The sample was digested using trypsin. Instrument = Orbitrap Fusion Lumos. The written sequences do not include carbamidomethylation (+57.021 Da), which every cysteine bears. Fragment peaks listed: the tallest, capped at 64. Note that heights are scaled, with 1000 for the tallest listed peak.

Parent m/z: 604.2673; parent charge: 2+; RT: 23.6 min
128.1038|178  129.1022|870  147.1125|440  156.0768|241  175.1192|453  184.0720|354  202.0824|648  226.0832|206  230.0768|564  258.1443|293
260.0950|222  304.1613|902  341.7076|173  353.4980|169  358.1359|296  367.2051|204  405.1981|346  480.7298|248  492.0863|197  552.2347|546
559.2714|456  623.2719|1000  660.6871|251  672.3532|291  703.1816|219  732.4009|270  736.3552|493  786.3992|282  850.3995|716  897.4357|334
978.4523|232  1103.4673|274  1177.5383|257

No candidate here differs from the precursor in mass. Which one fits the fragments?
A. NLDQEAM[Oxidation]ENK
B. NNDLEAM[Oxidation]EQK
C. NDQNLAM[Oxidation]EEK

C

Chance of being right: 0.99
Annotation: y(1)-H2O = 129.1022, y(1) = 147.1125, a(2) = 202.0824, b(2) = 230.0768, y(2)-H2O = 258.1443, b(3) = 358.1359, y(3) = 405.1981, y(8)-H2O++ = 480.7298, y(4) = 552.2347, y(5)-CH4SO = 559.2714, y(5) = 623.2719, y(6)-CH4SO = 672.3532, y(6) = 736.3552, y(7)-CH4SO = 786.3992, y(7) = 850.3995, y(8) = 978.4523